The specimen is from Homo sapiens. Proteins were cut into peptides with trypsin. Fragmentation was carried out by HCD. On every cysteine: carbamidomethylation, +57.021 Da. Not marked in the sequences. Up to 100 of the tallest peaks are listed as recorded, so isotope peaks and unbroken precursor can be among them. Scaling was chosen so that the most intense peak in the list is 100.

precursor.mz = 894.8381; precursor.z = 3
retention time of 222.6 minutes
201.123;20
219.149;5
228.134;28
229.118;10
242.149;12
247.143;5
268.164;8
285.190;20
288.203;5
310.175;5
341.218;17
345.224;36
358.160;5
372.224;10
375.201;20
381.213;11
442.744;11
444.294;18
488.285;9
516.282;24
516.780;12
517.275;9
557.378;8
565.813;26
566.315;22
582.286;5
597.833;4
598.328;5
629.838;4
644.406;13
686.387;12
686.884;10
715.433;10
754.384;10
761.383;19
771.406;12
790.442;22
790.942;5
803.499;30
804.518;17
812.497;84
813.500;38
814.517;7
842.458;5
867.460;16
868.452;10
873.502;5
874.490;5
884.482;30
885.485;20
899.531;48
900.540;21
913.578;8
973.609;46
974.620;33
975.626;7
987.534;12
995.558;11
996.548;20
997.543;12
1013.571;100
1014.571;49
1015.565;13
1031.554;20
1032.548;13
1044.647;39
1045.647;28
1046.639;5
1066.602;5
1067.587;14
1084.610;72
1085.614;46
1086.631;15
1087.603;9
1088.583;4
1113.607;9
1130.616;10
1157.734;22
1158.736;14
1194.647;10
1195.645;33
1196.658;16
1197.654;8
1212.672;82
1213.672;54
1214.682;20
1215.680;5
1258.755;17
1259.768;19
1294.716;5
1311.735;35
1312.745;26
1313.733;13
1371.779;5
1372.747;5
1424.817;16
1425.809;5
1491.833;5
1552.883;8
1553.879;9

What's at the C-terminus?
Arginine (R)

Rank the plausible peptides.
[+43.0058]-LKSIDNGIFVQLVQANSPASLVGLR
Reliability: 99%

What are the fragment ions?
288.203 y2+, 345.224 y3+, 444.294 y4+, 557.378 y5+, 644.406 y6+, 812.497 y8+, 899.531 y9+, 1013.571 y10+, 1084.610 y11+, 1212.672 y12+, 1311.735 y13+, 1424.817 y14+, 1552.883 y15+, 285.190 b2+, 372.224 b3+, 771.406 b7+, 884.482 b8+, 442.744 b8++, 1031.554 b9+, 516.282 b9++, 1130.616 b10+, 565.813 b10++, 629.838 b11++, 1371.779 b12+, 686.387 b12++, 995.558 y10-H2O+, 996.548 y10-NH3+, 1066.602 y11-H2O+, 1067.587 y11-NH3+, 1194.647 y12-H2O+, 1195.645 y12-NH3+, 597.833 y12-H2O++, 598.328 y12-NH3++, 1294.716 y13-NH3+, 268.164 b2-NH3+, 754.384 b7-NH3+, 867.460 b8-NH3+, 1113.607 b10-NH3+, 201.123 internal SI, 219.149 internal FV-CO, 228.134 internal VQ, 229.118 internal ID, 242.149 internal QL, 247.143 internal FV, 341.218 internal VQL, 375.201 internal FVQ, 488.285 internal IFVQ, 516.780 b9++ 13C, 566.315 b10++ 13C, 686.884 b12++ 13C, 813.500 y8+ 13C, 885.485 b8+ 13C, 900.540 y9+ 13C, 997.543 y10-NH3+ 13C, 1014.571 y10+ 13C, 1032.548 b9+ 13C, 1085.614 y11+ 13C, 1196.658 y12-NH3+ 13C, 1197.654 y12-NH3+ 13C2, 1213.672 y12+ 13C, 1214.682 y12+ 13C2, 1215.680 y12+ 13C3, 1312.745 y13+ 13C, 1425.809 y14+ 13C, 1553.879 y15+ 13C